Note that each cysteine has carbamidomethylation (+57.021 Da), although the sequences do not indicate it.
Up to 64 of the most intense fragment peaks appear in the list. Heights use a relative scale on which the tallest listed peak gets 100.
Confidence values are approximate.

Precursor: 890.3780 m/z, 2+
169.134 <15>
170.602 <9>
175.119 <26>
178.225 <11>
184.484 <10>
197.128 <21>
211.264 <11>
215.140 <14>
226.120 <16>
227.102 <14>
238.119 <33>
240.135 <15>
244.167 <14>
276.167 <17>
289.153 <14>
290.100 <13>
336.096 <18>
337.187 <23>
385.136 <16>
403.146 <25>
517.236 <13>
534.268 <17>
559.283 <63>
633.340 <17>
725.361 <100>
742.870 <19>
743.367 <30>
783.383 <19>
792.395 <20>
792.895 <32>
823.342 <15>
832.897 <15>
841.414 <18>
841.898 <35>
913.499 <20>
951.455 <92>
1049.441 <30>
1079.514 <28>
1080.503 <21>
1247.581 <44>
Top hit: VPAS[Phospho]PAGAPEPS[Phospho]PGETR
Est. probability: 0.99
Competing matches: none
Modifications: phosphorylation on S4 and phosphorylation on S12 | Calculated mass: 1778.7278 Da | Share of listed intensity explained: 50% | Precursor neutral mass: 1778.741 Da
Peak labels: a2 (169.134); y1 (175.119); b2 (197.128); internal-PAG (226.120); internal-PE (227.102); y2 (276.167); internal-PAS[Phospho] (336.096); b4-H3PO4 (337.187); y5 (559.283); b8-H3PO4 (633.340); y7-H3PO4 (725.361); y7 (823.342); y9-H3PO4 (951.455); y9 (1049.441); y11-H3PO4 (1079.514)

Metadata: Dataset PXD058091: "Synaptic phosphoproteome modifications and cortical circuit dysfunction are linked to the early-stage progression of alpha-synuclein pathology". The biological material was derived from Mus musculus. The sample: strain: C57; material: sensorimotor cortex homogenate; treatment: monomeric alpha-synuclein (control); time: 3 months post-injection; extract: phosphopeptide enrichment (PolyMAC). The protease here was trypsin. The fragmentation method was HCD, and the measurements were made on Orbitrap Fusion Lumos.